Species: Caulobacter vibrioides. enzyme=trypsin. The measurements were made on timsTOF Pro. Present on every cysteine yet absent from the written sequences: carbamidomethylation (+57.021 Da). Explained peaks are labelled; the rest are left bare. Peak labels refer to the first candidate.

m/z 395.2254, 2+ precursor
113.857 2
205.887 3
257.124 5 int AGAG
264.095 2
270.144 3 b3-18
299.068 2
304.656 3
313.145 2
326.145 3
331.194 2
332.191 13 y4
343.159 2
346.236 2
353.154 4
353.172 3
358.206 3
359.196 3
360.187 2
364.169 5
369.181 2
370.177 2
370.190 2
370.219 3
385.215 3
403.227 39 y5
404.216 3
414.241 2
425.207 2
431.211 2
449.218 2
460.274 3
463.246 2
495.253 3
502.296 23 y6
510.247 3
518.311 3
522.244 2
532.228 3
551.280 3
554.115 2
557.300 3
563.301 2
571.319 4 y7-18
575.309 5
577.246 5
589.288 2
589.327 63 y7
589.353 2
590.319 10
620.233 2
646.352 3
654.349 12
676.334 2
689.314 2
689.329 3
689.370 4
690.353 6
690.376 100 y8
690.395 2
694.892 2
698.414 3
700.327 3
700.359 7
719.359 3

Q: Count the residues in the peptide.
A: 9 amino acid residues.

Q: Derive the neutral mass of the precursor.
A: The expression (m/z − 1.00728) × 2 evaluates to 788.436 Da.

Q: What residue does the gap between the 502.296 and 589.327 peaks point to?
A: Subtraction gives 87.031, which matches the residue mass of serine (S) (87.032).

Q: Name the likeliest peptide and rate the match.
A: VTSVAGAGK
Confidence: almost certain, 99%
Other possibilities: -